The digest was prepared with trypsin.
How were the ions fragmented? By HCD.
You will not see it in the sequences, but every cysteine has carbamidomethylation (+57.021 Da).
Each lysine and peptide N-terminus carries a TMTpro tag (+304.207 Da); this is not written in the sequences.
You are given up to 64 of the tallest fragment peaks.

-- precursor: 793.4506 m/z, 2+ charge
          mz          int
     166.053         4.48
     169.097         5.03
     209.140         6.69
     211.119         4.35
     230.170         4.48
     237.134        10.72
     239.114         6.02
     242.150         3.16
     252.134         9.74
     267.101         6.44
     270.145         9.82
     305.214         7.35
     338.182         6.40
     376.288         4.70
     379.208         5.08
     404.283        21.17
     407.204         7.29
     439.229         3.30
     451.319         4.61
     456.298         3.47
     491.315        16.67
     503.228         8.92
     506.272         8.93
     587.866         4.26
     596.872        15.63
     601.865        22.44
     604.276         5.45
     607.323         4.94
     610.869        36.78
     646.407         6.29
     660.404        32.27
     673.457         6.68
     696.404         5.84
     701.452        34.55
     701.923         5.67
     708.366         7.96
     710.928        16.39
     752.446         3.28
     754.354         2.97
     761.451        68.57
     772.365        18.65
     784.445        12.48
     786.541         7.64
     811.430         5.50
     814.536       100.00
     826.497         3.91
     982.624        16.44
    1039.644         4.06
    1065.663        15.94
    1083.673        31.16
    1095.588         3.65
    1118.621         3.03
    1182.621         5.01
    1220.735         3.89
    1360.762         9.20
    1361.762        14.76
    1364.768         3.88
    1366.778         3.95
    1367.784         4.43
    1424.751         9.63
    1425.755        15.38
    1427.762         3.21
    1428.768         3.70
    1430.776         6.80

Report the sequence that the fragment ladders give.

The precursor sits at m/z 793.4506 with charge 2+, so the neutral mass is 1584.887 Da.

y-ion ladder, read starting at the C-terminus, from H2O plus a proton (19.018):
y1 166.053: +147.035 = M(+15.99)
y2 267.101: +101.048 = T
y4 503.228: +236.127 = a gap that may be H + V (this step gives no order)
y5 604.276: +101.048 = T
y7 772.365: +168.089 = a gap that may be A + P (this step gives no order)
y 1095.588: +323.223 = a stretch of undetermined residues
y 1182.621: +87.033 = S
Delta (MH+ - last y): 403.27 = V with the terminal +304.21

The b-ion series, read from the N-terminus, with a start of 1.007 (one proton):
b1 404.283: +403.276 = V with the terminal +304.21
b2 491.315: +87.032 = S
b4 701.452: +210.137 = a gap that may be L/I + P (this step gives no order)
b5 814.536: +113.084 = L/I
b7 982.624: +168.088 = a gap that may be A + P (this step gives no order)
b8 1083.673: +101.049 = T
b9 1220.735: +137.062 = H
The whole peptide (MH+ - H2O) lies 347.15 above the last b ion, matching a stretch of undetermined residues

Across the two ladders, b 1220.735 to the complement of y 267.101: 99.07 = V

Partial sequence: VS<gap 210.137>L<gap 168.088>THVTM[Oxidation]. Leu and Ile weigh the same, so both are written L.

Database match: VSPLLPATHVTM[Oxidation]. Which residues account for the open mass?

210.137 Da is PL, whose residues add up to 210.137.
168.088 Da is PA, whose residues add up to 168.090.
Peptide mass: 1584.887 Da (calculated).

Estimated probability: 0.99
Peak annotations: 166.053 y1 | 169.097 internal PA | 209.140 internal HV-28 | 211.119 internal TH-28 | 237.134 internal HV | 239.114 internal TH | 252.134 internal PAT-18 | 267.101 y2 | 270.145 internal PAT | 305.214 tag ion | 338.182 internal THV | 376.288 a1 | 404.283 b1 | 407.204 internal PATH | 439.229 y4-64 | 491.315 b2 | 503.228 y4 | 506.272 internal PATHV | 601.865 b9-18^2 | 604.276 y5 | 607.323 internal PATHVT | 610.869 b9^2 | 660.404 b10^2 | 673.457 a4 | 701.452 b4 | 701.923 b11-18^2 | 708.366 y7-64 | 710.928 b11^2 | 754.354 y7-18 | 761.451 parent-64^2 | 772.365 y7 | 784.445 parent-18^2 | 786.541 a5 | 814.536 b5 | 982.624 b7 | 1065.663 b8-18 | 1083.673 b8 | 1095.588 y10 | 1118.621 y11-64 | 1182.621 y11 | 1220.735 b9